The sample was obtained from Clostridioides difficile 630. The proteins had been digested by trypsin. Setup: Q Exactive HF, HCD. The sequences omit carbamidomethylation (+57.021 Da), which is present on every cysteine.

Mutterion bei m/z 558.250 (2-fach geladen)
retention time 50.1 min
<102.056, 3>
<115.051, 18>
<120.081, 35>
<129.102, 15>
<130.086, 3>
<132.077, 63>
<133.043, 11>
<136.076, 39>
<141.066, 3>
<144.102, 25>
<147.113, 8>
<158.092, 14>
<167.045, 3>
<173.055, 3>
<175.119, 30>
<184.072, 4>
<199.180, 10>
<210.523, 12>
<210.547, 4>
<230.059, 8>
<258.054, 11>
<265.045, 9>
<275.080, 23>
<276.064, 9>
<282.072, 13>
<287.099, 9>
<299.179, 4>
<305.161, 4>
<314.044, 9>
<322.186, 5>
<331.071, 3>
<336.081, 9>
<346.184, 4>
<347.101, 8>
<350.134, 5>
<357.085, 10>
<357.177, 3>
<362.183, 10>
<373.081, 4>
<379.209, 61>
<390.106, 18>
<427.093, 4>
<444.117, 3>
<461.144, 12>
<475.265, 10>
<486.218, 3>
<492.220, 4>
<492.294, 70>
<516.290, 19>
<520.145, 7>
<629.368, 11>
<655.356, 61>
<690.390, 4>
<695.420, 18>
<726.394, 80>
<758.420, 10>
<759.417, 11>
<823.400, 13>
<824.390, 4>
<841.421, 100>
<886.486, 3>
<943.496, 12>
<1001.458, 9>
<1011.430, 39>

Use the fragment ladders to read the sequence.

The precursor ion (m/z 558.250, charge 2+) has a neutral mass of 1114.485 Da.

Beginning at water plus a proton (19.018), read the y ions from the C-terminus:
y1 175.119: +156.101 = R
y2 322.186: +147.067 = F
y3 379.209: +57.023 = G
y4 492.294: +113.085 = L/I
y5 655.356: +163.062 = Y
y6 726.394: +71.038 = A
y7 841.421: +115.027 = D
y8 1001.458: +160.037 = C(+57.02)
Intact peptide (MH+) less the final y ion: 114.03 = N

b series from the N-terminal end, starting value H+ (1.007):
b2 275.080: +274.073 = a gap that may be C(+57.02) + N (this step gives no order)
b3 390.106: +115.026 = D
b4 461.144: +71.038 = A

The assignment is NCDAYLGFR, and calculation gives its mass as 1114.487 Da. Telling L from I takes more than these masses.

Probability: 99%
Peaks accounted for: 175.119 y(1); 322.186 y(2); 379.209 y(3); 492.294 y(4); 655.356 y(5); 726.394 y(6); 841.421 y(7); 1001.458 y(8); 275.080 b(2); 390.106 b(3); 461.144 b(4); 158.092 y(1)-NH3; 305.161 y(2)-NH3; 362.183 y(3)-NH3; 475.265 y(4)-NH3; 824.390 y(7)-NH3; 492.220 y(8)-H2O++; 258.054 b(2)-NH3; 373.081 b(3)-NH3; 444.117 b(4)-NH3; 276.064 internal CD; 347.101 internal CDA; 350.134 internal DAY; 120.081 immonium F; 133.043 immonium C(cam); 136.076 immonium Y